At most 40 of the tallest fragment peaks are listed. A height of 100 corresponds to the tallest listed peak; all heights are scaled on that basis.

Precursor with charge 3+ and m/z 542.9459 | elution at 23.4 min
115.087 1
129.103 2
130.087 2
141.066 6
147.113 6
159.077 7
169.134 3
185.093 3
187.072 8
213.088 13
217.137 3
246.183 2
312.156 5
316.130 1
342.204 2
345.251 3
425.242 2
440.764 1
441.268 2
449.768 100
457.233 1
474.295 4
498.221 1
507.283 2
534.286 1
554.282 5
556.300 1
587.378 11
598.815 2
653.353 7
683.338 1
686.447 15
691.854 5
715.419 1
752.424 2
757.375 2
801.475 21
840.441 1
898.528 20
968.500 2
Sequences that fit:
#1 LMWEVQKDMYRK, probability 90%
Modified residues: none
Elemental formula: C73H115N19O19S2
Calculated mass: 1625.8058 Da
Precursor mass error: +6.2 ppm
Explained intensity: 10%
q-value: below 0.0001
Protein's organism: Nitratidesulfovibrio vulgaris
Precursor neutral mass: 1625.816 Da
Peaks accounted for:
y1	147.113
y6	840.441
y7	968.500
y8 2+	534.286
y9 2+	598.815
y10 2+	691.854
y11 2+	757.375
y1-H2O	129.103
y1-NH3	130.087
y10-NH3 2+	683.338
a2	217.137
Likely interfering peptide: ADPDVIEVVK/2 at m/z 542.80, with b2 187.072, y2 246.183, y3 345.251, y4 474.295, b5 498.221, y5 587.378, y6 686.447, y7 801.475, y8 898.528

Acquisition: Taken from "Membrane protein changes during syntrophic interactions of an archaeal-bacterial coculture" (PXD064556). The study covers Nitratidesulfovibrio vulgaris str. Hildenborough and Methanococcus maripaludis S2. Sample conditions: material: whole cells; medium: CCMA medium, anaerobic, 37 °C; time: stationary phase. The digesting enzyme was trypsin. Acquisition details: instrument Orbitrap Exploris 480, fragmentation HCD.